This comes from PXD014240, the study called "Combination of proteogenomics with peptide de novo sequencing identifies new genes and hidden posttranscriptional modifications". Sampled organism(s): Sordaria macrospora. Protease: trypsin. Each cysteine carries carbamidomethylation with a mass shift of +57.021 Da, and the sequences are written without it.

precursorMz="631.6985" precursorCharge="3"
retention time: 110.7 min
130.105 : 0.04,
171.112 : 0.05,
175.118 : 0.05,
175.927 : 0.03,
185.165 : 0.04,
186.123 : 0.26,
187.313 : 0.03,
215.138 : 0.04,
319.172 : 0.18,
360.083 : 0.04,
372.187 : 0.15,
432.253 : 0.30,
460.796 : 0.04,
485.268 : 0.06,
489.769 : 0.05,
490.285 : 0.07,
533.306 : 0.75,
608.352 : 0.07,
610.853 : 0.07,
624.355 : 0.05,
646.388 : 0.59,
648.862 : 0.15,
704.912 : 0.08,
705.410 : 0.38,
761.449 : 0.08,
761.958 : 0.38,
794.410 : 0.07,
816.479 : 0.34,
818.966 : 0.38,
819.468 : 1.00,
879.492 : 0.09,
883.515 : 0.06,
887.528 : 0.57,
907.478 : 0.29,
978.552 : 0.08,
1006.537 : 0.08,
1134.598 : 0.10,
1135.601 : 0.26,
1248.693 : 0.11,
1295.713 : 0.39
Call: unidentified